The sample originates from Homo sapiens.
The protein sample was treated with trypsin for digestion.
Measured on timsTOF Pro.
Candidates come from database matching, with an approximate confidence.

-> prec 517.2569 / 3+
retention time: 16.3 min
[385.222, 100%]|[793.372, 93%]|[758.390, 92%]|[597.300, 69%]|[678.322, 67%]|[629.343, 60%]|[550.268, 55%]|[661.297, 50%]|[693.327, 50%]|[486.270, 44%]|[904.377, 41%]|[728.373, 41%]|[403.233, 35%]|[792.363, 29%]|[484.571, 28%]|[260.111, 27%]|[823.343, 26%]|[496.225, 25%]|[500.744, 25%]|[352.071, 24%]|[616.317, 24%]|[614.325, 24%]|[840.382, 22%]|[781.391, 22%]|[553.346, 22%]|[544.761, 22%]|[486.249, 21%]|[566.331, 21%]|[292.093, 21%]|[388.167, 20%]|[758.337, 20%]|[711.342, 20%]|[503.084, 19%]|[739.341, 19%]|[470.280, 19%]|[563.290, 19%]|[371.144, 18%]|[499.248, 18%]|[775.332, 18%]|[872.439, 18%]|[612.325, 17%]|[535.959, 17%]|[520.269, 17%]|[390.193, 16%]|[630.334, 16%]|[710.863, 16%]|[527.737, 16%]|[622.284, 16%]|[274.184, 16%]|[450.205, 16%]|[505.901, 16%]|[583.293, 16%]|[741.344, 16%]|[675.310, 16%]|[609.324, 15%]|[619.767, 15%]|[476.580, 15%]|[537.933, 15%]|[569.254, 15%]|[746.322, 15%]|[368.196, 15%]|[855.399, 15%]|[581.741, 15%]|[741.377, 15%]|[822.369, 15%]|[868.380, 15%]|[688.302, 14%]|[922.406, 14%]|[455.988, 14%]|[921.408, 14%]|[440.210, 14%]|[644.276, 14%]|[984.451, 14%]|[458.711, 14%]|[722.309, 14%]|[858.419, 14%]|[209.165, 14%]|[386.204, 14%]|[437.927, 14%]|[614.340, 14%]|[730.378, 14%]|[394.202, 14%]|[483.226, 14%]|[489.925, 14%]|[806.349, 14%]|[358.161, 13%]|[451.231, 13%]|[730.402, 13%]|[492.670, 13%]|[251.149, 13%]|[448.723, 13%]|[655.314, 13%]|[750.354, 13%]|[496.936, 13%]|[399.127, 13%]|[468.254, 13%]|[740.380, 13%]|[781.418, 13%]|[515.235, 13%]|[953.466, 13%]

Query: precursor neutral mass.
Neutral mass = 3 × (m/z − 1.00728) = 1548.749 Da.

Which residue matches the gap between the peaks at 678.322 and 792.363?
Taking the difference yields 114.041, in agreement with asparagine (N), residue mass 114.043.

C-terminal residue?
R (arginine).

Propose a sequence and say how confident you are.
KQQMLENQM(ox)EVR (almost certain, 99%)

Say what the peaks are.
y2 at 274.184; y3 at 403.233; y4 at 550.268; y5 at 678.322; y6 at 792.363; y7 at 921.408; y11^2 at 711.342; b3 at 385.222; b5 at 629.343; b6 at 758.390; b7 at 872.439; b8^2 at 500.744; y3-NH3 at 386.204; y4-CH4SO at 486.270; y5-CH4SO at 614.325; y5-NH3 at 661.297; y6-CH4SO at 728.373; y6-NH3 at 775.332; y6-NH3^2 at 388.167; y7-NH3 at 904.377; b3-NH3 at 368.196; b5-NH3 at 612.325; b6-H2O at 740.380; b7-NH3 at 855.399; y7+i at 922.406

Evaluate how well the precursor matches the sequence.
theoretical_mz=517.2536; error=+6.5 ppm.

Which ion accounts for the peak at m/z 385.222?
Assignment for m/z 385.222: b3, i.e. the first 3 residues (KQQ), charge 1+.